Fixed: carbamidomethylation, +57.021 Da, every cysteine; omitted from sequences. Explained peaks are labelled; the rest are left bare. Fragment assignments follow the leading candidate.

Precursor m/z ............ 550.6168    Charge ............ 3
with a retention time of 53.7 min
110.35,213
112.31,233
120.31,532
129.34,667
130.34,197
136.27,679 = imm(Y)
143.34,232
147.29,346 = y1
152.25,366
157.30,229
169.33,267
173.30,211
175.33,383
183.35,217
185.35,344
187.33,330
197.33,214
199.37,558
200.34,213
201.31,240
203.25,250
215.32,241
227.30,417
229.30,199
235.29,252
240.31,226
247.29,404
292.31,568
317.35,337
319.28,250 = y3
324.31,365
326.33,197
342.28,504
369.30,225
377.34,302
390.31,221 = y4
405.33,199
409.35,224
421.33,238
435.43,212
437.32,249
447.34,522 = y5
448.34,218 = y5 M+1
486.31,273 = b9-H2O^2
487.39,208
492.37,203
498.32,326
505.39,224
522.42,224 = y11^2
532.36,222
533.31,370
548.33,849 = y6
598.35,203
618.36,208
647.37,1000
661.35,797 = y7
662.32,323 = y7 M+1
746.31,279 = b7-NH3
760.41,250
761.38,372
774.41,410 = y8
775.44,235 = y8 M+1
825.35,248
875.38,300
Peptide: YDDNVGVIILTGAGDK (99%)
Modifications: none
Molecular formula: C72H116N18O26
Theoretical neutral mass: 1648.8308 Da
Error: -1.4 ppm
Backbone bonds with an ion: 8 of 15
From protein: 1,4-dihydroxy-2-naphthoyl-CoA synthase (menB, A0AAN1E2Q5)
Species: Escherichia coli
Observed mass: 1648.829 Da
Residues the ladder does not order: Y1-V5, G6-I8, G14-D15

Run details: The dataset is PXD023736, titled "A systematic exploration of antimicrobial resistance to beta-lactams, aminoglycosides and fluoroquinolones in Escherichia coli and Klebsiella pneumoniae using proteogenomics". Taxonomy: Escherichia coli. Sample conditions: material: cell pellet; medium: Mueller-Hinton II broth; time: overnight culture. The peptides come from proteins digested with trypsin. The fragmentation method was HCD, and the measurements were made on Orbitrap Fusion Lumos. The fragment scans are low resolution (about ±0.5 m/z).